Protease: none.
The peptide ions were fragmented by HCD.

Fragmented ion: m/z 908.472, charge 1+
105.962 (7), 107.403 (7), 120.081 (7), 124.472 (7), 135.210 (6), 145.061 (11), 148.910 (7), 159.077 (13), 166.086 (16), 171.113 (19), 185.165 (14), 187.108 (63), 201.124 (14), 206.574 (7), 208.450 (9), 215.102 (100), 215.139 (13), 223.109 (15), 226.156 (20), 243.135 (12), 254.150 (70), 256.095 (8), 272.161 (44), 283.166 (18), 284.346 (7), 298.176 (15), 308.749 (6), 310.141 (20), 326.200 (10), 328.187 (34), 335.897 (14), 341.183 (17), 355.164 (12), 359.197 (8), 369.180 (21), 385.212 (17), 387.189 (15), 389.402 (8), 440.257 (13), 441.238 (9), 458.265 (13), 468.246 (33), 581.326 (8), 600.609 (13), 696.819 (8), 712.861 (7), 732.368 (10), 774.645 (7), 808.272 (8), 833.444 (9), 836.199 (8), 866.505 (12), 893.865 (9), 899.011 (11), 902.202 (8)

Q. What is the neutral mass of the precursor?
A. Applying (m/z − 1.00728) × 1 yields 907.465 Da.

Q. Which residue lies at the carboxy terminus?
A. That is phenylalanine (F).

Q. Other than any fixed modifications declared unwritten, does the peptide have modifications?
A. No, there is none to report.

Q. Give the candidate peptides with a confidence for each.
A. DVIGTLSGF [98%]

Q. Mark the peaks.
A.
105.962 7 ?
107.403 7 ?
120.081 7 imm. F
124.472 7 ?
135.210 6 ?
145.061 11 ?
148.910 7 ?
159.077 13 ?
166.086 16 y1+
171.113 19 ?
185.165 14 ?
187.108 63 a2+
201.124 14 ?
206.574 7 ?
208.450 9 ?
215.102 100 b2+
215.139 13 ?
223.109 15 y2+
226.156 20 ?
243.135 12 ?
254.150 70 internal IGT-H2O
256.095 8 ?
272.161 44 internal IGT
283.166 18 ?
284.346 7 ?
298.176 15 ?
308.749 6 ?
310.141 20 y3+
326.200 10 ?
328.187 34 b3+
335.897 14 ?
341.183 17 ?
355.164 12 ?
359.197 8 ?
369.180 21 ?
385.212 17 b4+
387.189 15 ?
389.402 8 ?
440.257 13 ?
441.238 9 ?
458.265 13 ?
468.246 33 b5-H2O+
581.326 8 b6-H2O+
600.609 13 ?
696.819 8 ?
712.861 7 ?
732.368 10 ?
774.645 7 ?
808.272 8 ?
833.444 9 ?
836.199 8 ?
866.505 12 ?
893.865 9 ?
899.011 11 ?
902.202 8 ?